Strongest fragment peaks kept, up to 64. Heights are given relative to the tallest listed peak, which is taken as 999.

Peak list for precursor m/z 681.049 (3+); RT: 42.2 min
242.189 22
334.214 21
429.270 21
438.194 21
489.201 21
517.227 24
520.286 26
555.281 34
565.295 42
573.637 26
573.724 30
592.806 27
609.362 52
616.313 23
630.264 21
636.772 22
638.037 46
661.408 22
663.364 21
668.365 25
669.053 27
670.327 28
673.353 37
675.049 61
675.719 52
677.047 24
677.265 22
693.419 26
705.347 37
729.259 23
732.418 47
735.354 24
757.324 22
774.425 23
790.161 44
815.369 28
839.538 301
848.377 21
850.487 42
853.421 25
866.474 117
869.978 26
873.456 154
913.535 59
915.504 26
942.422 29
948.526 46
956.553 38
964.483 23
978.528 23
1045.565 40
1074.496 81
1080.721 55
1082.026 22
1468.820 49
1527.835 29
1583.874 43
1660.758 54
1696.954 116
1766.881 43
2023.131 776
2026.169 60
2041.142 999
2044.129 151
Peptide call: ESKIDMEQLKPLQQLIK, 0.90
PTMs: none | Formula: C90H157N23O28S | Calculated monoisotopic mass: 2040.1289 Da | Residues the ladder does not order: S2-K3, D5-Q8, P11-K17
Peak labels:
| m/z | ion |
|---|---|
| 555.281 | b5-H2O |
| 592.806 | b10-H2O²⁺ |
| 638.037 | y16³⁺ |
| 675.049 | p-H2O³⁺ |
| 815.369 | b7-H2O |
| 839.538 | y7 |
| 956.553 | y16²⁺ |
| 1074.496 | b9 |
| 1080.721 | y9 |
| 1583.874 | y13 |
| 1696.954 | y14 |
| 2041.142 | p |

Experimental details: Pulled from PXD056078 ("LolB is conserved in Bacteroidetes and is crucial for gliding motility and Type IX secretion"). Biological source: Flavobacterium johnsoniae. Enzymatic digestion was performed using trypsin. Spectra were acquired on timsTOF Pro.